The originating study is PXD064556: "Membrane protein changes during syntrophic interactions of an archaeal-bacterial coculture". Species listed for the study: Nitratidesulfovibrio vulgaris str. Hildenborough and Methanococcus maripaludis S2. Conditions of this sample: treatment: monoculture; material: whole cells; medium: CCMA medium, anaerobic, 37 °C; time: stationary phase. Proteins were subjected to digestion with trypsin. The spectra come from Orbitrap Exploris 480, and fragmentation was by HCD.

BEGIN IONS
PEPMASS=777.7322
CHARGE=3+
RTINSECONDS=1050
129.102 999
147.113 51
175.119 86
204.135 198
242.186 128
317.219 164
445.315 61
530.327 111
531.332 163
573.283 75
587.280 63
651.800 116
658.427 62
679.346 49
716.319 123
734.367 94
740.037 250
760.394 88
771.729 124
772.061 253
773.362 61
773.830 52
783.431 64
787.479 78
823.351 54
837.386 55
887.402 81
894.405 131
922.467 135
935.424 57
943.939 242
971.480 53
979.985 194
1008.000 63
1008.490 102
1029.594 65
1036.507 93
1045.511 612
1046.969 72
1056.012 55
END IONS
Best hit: IKMDYDRNHEEIENVKIGK - secure, 99%
Monoisotopic mass: 2330.1689 Da
Precursor error: +2.5 ppm
Matched intensity: 79%
Bonds covered: 15 of 18
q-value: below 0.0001
Organism: Methanococcus maripaludis
Measured neutral mass: 2330.175 Da
Marked peaks: y1-18 = 129.102, y1 = 147.113, y2 = 204.135, b2 = 242.186, y3 = 317.219, y4 = 445.315, b9^2 = 587.280, b10^2 = 651.800, y6 = 658.427, b11^2 = 716.319, y18^3 = 740.037, prec-18^3 = 771.729, prec-17^3 = 772.061, y13^2 = 783.431, y7 = 787.479, b13^2 = 837.386, b14^2 = 894.405, y15^2 = 922.467, b15-17^2 = 935.424, b15^2 = 943.939, y16-17^2 = 971.480, y16^2 = 979.985, b16^2 = 1008.000, y9 = 1029.594, y17^2 = 1045.511, b17-17^2 = 1056.012